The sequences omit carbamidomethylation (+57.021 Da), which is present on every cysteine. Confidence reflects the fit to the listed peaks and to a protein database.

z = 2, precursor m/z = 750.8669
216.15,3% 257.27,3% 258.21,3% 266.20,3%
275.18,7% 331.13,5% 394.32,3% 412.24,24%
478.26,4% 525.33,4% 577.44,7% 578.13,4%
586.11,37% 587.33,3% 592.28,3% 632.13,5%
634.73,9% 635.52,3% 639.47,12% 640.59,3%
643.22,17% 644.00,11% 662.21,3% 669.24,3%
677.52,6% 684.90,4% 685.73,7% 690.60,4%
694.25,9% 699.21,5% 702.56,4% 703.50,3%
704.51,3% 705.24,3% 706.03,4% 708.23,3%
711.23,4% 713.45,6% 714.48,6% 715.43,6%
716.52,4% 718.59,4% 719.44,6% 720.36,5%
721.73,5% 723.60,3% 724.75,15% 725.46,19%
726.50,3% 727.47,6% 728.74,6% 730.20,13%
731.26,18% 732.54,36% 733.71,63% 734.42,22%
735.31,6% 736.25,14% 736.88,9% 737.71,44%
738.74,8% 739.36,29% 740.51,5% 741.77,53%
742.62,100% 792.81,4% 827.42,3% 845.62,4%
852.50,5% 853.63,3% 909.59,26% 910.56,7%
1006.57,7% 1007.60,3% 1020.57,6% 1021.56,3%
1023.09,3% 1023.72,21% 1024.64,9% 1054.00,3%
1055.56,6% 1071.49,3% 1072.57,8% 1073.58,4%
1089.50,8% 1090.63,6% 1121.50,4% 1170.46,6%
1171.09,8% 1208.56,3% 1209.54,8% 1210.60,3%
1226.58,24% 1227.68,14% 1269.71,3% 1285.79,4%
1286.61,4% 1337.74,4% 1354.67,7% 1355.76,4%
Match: NTDFNGVNNIHQK (0.99)
Mods: none
Molecular formula: C63H97N21O22
Error: +5.0 ppm
Share of listed intensity explained: 39%
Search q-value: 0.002
Source protein: Transcription factor SFP1 (SFP1, P32432)
Position in protein: 59-71
Species: Saccharomyces cerevisiae
Observed mass: 1499.719 Da
Stretches of unproven order: V7-N8
Matched peaks:
b2 216.15
y2-H2O 257.27
y2-NH3 258.21
y2 275.18
b3 331.13
y3-H2O 394.32
y3 412.24
b4 478.26
y4 525.33
y10^2 586.11
b5 592.28
y5 639.47
y5 M+1 640.59
y12^2 694.25
b7-H2O 730.20
b7-NH3 731.26
parent-H2O^2 741.77
y7 852.50
y7 M+1 853.63
y8 909.59
y8 M+1 910.56
y9-NH3 1006.57
y9-NH3 M+1 1007.60
y9 1023.72
y9 M+1 1024.64
b10-H2O 1071.49
b10-NH3 1072.57
b10-NH3 M+1 1073.58
b10 1089.50
b10 M+1 1090.63
b11-H2O 1208.56
b11-NH3 1209.54
b11-NH3 M+1 1210.60
b11 1226.58
b11 M+1 1227.68
y11 1285.79
y11 M+1 1286.61
b12-NH3 1337.74
b12 1354.67
b12 M+1 1355.76

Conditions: This one is from Saccharomyces cerevisiae. Experimental condition: run type: fraction series; material: mother cells; time: one synchronized cell cycle from virgin G1 cells; fraction: 14. The peptides result from digestion with trypsin. Spectrometer: LTQ Orbitrap. Fragment m/z values are accurate only to about 0.5.